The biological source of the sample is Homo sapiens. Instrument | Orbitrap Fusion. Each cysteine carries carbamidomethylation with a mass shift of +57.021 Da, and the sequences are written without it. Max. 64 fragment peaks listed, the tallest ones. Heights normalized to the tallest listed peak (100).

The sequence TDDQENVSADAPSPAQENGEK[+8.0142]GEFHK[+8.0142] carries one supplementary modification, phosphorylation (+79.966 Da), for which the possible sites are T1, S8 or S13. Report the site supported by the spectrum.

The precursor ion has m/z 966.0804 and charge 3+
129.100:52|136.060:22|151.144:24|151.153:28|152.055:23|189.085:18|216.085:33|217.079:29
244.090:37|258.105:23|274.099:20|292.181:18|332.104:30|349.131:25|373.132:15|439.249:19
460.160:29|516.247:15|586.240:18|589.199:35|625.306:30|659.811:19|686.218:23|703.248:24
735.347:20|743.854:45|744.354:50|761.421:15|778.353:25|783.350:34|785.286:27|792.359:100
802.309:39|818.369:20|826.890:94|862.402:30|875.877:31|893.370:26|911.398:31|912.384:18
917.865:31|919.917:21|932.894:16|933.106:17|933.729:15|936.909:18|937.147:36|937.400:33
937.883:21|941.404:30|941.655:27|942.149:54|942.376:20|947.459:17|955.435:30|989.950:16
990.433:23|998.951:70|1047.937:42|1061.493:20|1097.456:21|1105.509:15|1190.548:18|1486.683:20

Modification at S13 explains y15²⁺ at 875.877 and y16²⁺ at 911.398; modification at S8 does not. The signal assigned to b5 at 589.199, b7 at 802.309 and y19²⁺ at 1047.937 is compatible with S13 and not with T1. Position of the modification: S13. Written out: TDDQENVSADAPS[+79.9663]PAQENGEK[+8.0142]GEFHK[+8.0142].

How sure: firm, 99%
Explained peaks:
mz,ion
189.09,a2
217.08,b2
244.09,int DQ
258.11,int QE
274.10,int SAD
292.18,y2
332.10,b3
373.13,int DQE
439.25,y3
460.16,b4
589.20,b5
625.31,y5
659.81,y11²⁺
686.22,b6-NH3
703.25,b6
735.35,y13-NH3²⁺
743.85,y13²⁺
744.35,y13²⁺ isotope
761.42,y6
778.35,y14-H3PO4²⁺
785.29,b7-NH3
802.31,b7
826.89,y15-H3PO4²⁺
862.40,y16-H3PO4²⁺
875.88,y15²⁺
911.40,y16²⁺
919.92,y17-H3PO4²⁺
942.38,b9-H2O
947.46,y8
955.44,y18-H3PO4²⁺
998.95,y19-H3PO4²⁺
1047.94,y19²⁺
1097.46,y20²⁺
1105.51,y21-H3PO4²⁺
1190.55,y10
1486.68,y13